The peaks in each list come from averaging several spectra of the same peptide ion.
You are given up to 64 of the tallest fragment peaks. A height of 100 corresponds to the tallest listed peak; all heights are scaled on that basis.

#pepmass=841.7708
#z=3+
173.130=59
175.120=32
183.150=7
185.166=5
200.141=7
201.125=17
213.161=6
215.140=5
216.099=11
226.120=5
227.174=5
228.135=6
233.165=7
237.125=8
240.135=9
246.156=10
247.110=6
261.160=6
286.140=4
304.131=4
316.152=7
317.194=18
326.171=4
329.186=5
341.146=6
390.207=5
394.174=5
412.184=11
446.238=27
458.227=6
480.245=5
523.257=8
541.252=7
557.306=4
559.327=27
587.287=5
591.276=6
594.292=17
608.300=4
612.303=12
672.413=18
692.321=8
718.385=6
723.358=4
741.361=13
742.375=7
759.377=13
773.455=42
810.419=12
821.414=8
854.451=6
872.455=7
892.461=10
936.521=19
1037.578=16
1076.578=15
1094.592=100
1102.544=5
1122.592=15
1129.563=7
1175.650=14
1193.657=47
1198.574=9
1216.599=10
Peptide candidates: {"SIDGPAAFIETN[+0.9840]IVGTYTLLEAAR": "99%"}
Mods: deamidation on N12 | Calculated monoisotopic mass: 2522.2904 Da | Intensity explained: 76% | Cleavages seen: 17 of 23 | Source protein: dTDP-glucose 4,6-dehydratase 2 (rffG, P27830) | Protein positions: 90-113 | Taxon: Escherichia coli | Stretches of unproven order: S1-I2, G4-A7, E10-T11, N12-I13
Peak assignments:
- 173.130: a2
- 175.120: y1
- 185.166: IV-CO internal
- 201.125: b2
- 213.161: IV internal
- 215.140: TL internal
- 226.120: GPA internal
- 227.174: LL internal
- 233.165: FI-CO internal
- 240.135: PAA internal
- 246.156: y2
- 261.160: FI internal
- 286.140: IDG internal
- 316.152: b3
- 317.194: y3
- 341.146: DGPA internal
- 390.207: FIE internal
- 446.238: y4
- 523.257: b6-H2O
- 559.327: y5
- 594.292: b7-H2O
- 612.303: b7
- 672.413: y6
- 741.361: b8-H2O
- 742.375: b8-H2O isotope
- 759.377: b8
- 773.455: y7
- 854.451: b9-H2O
- 872.455: b9
- 936.521: y8
- 1037.578: y9
- 1076.578: y10-H2O
- 1094.592: y10
- 1102.544: b11
- 1175.650: y11-H2O
- 1193.657: y11

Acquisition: Sampled organism(s): Escherichia coli. Ion dissociation was performed by HCD.